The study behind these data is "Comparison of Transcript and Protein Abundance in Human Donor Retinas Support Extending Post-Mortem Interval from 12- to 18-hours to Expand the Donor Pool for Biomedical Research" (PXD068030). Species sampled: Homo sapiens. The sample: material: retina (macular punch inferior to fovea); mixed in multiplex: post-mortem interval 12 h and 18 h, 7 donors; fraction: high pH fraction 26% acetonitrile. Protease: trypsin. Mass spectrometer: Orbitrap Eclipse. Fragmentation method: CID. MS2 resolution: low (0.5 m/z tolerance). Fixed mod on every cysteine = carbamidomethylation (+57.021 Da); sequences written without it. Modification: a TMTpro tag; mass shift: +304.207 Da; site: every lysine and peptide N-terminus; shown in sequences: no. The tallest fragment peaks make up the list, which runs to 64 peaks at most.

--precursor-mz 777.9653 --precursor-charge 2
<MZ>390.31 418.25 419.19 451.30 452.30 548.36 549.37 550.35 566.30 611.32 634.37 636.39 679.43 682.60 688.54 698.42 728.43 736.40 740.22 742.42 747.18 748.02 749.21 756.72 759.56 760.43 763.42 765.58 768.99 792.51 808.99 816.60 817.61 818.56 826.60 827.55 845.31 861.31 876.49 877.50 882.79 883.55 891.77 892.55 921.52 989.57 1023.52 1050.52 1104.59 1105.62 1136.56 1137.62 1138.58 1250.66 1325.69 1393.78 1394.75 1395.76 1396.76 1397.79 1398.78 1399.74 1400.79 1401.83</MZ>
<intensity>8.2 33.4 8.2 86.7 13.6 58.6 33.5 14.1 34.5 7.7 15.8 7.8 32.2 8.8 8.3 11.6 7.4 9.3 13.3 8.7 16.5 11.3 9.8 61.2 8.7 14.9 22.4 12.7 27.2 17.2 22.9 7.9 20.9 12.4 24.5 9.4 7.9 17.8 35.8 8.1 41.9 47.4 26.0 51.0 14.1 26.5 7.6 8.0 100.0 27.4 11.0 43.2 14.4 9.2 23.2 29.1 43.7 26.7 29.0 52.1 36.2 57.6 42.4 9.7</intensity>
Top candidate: LSEELLDK
Assignment confidence: secure
Modified residues: only the fixed ones
Precursor error: -0.1 ppm
Explained intensity: 41%
From protein: Cytochrome P450 20A1 (CYP20A1, Q6UW02)
Position in protein: 145-152
Taxon: Homo sapiens
Neutral mass: 1553.916 Da
Residues whose order the peaks leave open: none
Identified fragments:
a1: 390.31
b1: 418.25
b1 13C: 419.19
y1: 451.30
y1 13C: 452.30
y2-H2O: 548.36
y2: 566.30
b3: 634.37
y3: 679.43
b4: 763.42
precursor-H2O^2+: 768.99
y4: 792.51
b5: 876.49
b5 13C: 877.50
y5: 921.52
b6: 989.57
y6: 1050.52
b7: 1104.59
b7 13C: 1105.62
y7: 1137.62
y7 13C: 1138.58